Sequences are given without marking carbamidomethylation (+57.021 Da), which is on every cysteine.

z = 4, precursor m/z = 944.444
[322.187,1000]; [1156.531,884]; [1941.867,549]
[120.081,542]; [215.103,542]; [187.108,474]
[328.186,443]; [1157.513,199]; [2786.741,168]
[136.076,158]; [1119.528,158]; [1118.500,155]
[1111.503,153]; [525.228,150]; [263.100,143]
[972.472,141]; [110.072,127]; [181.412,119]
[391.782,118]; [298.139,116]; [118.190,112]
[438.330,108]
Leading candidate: DVLMQDFYVVESIFFPSEGSNLTPAHHYNDFR (possible, 60%)
Peak labels: H immonium 110.072, F immonium 120.081, Y immonium 136.076, a2 187.108, b2 215.103, internal DF 263.100, y2 322.187, b3 328.186, b9 1111.503, y19++ 1118.500, y9 1156.531, y17 1941.867

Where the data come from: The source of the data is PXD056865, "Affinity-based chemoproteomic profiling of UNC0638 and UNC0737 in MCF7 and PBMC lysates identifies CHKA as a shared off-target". This one is from Homo sapiens. Conditions of this sample: strain: MCF7; material: whole cell lysate; extract: affinity pull-down on immobilised UNC0965 (biotinylated UNC0638). The digest was prepared with trypsin. Instrument of acquisition: Q Exactive. Peaks come from MaxQuant's processed lists, in which most multiply charged fragments are given as 1+.